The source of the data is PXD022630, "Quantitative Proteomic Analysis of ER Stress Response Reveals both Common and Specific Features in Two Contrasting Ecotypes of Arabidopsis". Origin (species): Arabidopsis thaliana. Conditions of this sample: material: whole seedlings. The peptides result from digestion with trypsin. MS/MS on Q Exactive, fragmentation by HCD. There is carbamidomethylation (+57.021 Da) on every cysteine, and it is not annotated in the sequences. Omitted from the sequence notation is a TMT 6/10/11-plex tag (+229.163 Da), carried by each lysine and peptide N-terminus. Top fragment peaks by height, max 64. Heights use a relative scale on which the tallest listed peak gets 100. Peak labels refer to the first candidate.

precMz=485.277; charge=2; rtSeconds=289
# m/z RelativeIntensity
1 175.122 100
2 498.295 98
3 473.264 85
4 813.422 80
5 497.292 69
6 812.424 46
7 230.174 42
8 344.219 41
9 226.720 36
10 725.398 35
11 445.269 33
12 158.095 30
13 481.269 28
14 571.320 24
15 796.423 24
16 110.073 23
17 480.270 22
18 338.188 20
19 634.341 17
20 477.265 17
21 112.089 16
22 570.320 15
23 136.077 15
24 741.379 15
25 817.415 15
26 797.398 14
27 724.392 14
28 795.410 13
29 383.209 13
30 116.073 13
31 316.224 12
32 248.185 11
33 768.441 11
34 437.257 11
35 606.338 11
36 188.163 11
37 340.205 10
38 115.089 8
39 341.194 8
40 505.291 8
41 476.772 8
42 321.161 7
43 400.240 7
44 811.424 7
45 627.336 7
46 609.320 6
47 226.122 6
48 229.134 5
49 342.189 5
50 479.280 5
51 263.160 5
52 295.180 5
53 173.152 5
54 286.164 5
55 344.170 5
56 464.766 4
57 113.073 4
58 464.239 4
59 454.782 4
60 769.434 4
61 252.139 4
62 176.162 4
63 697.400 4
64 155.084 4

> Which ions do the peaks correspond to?
m/z 175.122: y_1
m/z 400.240: y_4
m/z 497.292: y_5
m/z 344.219: b_1
m/z 473.264: b_2
m/z 570.320: b_3
m/z 724.392: b_5
m/z 158.095: y_1-NH3
m/z 229.134: y_2-NH3
m/z 383.209: y_4-NH3
m/z 480.270: y_5-NH3
m/z 316.224: a_1
m/z 445.269: a_2
m/z 226.122: int PGA
m/z 252.139: int PPG
m/z 112.089: imm(R-NH3)
m/z 230.174: tag ion

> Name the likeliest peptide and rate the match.
NEPPGAR, firm, 99%

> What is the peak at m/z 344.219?
m/z 344.219, ion b_1, the first residue (N), charge 1+.